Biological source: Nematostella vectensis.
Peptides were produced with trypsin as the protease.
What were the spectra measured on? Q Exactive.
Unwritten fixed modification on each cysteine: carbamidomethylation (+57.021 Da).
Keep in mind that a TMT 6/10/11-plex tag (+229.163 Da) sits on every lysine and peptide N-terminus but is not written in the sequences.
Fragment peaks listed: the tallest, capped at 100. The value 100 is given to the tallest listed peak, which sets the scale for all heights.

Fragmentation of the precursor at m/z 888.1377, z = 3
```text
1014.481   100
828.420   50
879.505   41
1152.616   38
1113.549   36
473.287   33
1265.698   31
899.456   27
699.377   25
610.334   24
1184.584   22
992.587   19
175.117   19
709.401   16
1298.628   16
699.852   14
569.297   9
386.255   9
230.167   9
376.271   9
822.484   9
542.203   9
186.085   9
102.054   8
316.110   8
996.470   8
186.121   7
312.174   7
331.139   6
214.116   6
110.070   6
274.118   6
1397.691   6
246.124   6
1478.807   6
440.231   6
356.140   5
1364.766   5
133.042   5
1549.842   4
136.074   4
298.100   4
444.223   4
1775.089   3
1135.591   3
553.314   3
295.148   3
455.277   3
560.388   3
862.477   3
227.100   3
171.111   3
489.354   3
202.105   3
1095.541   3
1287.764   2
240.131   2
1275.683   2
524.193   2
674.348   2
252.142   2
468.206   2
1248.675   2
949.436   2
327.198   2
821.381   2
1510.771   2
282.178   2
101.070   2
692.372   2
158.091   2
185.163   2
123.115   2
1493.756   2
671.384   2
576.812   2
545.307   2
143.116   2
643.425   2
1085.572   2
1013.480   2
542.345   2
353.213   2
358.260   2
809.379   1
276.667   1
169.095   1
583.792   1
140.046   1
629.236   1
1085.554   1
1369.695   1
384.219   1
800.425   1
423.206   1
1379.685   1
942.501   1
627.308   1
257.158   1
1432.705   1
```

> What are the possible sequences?
GVSPEEADVANVICLGLVGLQHR (confidence 99%)

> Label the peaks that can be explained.
175.12 y1 +R
312.17 y2 +H
440.23 y3 +Q
553.31 y4 +L
610.33 y5 +G
709.40 y6 +V
822.48 y7 +L
879.51 y8 +G
992.59 y9 +L
1152.62 y10 +C
576.81 y10 2+
1265.70 y11 +I
1364.77 y12 +V
1478.81 y13 +N
1549.84 y14 +A
386.26 b2 +GV
473.29 b3 +S
699.38 b5 +PE
828.42 b6 +E
899.46 b7 +A
1014.48 b8 +D
1113.55 b9 +V
1184.58 b10 +A
1298.63 b11 +N
1397.69 b12 +V
1510.77 b13 +I
158.09 y1-NH3
295.15 y2-NH3
423.21 y3-NH3
692.37 y6-NH3
862.48 y8-NH3
1135.59 y10-NH3
1248.68 y11-NH3
455.28 b3-H2O
996.47 b8-H2O
1095.54 b9-H2O
1379.69 b12-H2O
1493.76 b13-NH3
358.26 a2
671.38 a5
800.43 a6
1085.55 a9
1369.70 a12
143.12 VA-CO internal
171.11 VA internal
186.09 AN internal
186.12 NV-CO internal
214.12 NV internal
227.10 PE internal
246.12 IC-CO internal
274.12 IC internal
298.10 EAD-H2O internal
316.11 EAD internal
327.20 NVI internal
331.14 CLG internal
356.14 PEE internal
384.22 VANV internal
444.22 ICLG internal
542.20 PEEAD internal
101.07 Q immonium
102.05 E immonium
110.07 H immonium
133.04 C(cam) immonium
230.17 cleaved tag

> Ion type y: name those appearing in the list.
y1, y2, y3, y4, y5, y6, y7, y8, y9, y10, y11, y12, y13 and y14.

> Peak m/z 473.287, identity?
The peak at m/z 473.287 comes from b3, that is, the first 3 residues (GVS), charge 1+.

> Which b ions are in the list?
b2, b3, b5, b6, b7, b8, b9, b10, b11, b12 and b13.